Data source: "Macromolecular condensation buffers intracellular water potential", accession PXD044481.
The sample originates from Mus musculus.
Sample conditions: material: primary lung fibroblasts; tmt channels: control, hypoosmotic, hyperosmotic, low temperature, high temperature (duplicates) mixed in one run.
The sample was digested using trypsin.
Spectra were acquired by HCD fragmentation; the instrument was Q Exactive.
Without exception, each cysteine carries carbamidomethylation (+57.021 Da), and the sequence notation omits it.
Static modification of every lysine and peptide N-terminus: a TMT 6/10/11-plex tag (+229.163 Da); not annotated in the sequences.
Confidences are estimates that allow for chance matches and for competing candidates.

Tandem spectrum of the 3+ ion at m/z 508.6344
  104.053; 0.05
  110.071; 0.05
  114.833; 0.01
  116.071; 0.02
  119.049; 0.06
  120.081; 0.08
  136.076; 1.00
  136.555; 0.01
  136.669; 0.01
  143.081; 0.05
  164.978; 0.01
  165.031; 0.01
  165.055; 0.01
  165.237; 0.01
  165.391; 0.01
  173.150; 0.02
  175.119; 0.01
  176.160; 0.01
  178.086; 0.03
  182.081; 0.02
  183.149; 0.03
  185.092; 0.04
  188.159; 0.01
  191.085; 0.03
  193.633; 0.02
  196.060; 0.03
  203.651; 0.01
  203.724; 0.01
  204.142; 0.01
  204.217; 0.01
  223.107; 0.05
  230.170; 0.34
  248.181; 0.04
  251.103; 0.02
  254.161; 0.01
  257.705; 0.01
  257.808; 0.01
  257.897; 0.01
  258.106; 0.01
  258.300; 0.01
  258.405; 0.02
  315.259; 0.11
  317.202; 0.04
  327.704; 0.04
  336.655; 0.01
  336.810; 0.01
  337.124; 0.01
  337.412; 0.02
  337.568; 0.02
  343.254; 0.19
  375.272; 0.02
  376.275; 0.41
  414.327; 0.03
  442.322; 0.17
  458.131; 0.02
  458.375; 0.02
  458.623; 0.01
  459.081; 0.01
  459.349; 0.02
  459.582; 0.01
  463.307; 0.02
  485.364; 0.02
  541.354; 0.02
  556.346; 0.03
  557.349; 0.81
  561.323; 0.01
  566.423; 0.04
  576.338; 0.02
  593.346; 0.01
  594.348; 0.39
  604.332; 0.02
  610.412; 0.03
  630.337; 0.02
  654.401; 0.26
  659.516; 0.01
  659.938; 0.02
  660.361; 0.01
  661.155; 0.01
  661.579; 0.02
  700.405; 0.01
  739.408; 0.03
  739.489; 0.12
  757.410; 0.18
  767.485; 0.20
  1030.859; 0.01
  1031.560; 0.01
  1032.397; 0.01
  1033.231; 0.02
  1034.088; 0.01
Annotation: 376.275: y1 +K, 254.161: y2(2+) +M, 594.348: y3 +S, 757.410: y4 +Y, 343.254: b1 +L, 442.322: b2 +V, 557.349: b3 +D, 654.401: b4 +P, 767.485: b5 +L, 576.338: y3-H2O, 315.259: a1, 414.327: a2, 739.489: a5, 223.107: int. YS-CO, 251.103: int. YS, 104.053: imm(M), 136.076: imm(Y), 230.170: tag ion
Possible peptides:
- LVDPLYSMK (very strong, 99%)
Modified residues: only the fixed ones; Chemical formula: C65[13C]8H120N12[15N]2O18S; Precursor mass error: -1.4 ppm; Matched intensity: 76%; From protein: Glucosamine-6-phosphate deaminase 2 (Gnpda2, Q9CRC9); Residues: 265-273; Taxon: Mus musculus; Precursor neutral mass: 1522.881 Da; Residues whose order the peaks leave open: none